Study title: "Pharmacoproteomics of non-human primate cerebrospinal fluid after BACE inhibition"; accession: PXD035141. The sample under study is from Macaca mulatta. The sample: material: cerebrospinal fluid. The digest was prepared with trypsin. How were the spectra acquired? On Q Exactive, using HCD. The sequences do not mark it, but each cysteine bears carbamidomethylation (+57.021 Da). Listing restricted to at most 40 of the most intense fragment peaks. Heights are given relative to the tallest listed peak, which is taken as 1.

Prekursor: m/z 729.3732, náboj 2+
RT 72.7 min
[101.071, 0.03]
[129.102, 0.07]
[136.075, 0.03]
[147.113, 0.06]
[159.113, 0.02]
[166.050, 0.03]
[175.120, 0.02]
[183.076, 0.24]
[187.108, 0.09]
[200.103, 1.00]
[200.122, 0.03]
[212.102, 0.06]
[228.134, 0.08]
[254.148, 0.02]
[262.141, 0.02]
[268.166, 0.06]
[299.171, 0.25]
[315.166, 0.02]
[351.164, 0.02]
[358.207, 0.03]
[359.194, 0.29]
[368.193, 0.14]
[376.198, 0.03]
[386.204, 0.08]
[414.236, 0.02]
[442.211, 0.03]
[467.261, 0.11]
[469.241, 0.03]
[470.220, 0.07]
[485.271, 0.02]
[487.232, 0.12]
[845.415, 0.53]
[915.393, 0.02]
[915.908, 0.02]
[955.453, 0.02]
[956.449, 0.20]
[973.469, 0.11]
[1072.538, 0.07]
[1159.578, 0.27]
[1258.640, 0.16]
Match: AQVSVQPNFQPDK (99%)
Mods: none
Monoisotopic mass: 1456.7310 Da
Mass error: +0.6 ppm
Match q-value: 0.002
Peptide ends: one end was not made by the enzyme
Residues the ladder does not order: A1-Q2, P7-Q10
Identified fragments:
m/z 101.071: imm Q
m/z 129.102: y1-H2O
m/z 147.113: y1
m/z 159.113: VS-CO internal
m/z 183.076: b2-NH3
m/z 187.108: VS internal
m/z 200.103: b2
m/z 212.102: PN internal
m/z 228.134: QV internal
m/z 262.141: y2
m/z 299.171: b3
m/z 315.166: QVS internal
m/z 358.207: a4
m/z 359.194: y3
m/z 368.193: b4-H2O
m/z 386.204: b4
m/z 414.236: QVSV internal
m/z 467.261: b5-H2O
m/z 469.241: y4-H2O
m/z 470.220: y4-NH3
m/z 485.271: b5
m/z 487.232: QPNF internal
m/z 845.415: y7
m/z 955.453: y8-H2O
m/z 956.449: y8-NH3
m/z 973.469: y8
m/z 1072.538: y9
m/z 1159.578: y10
m/z 1258.640: y11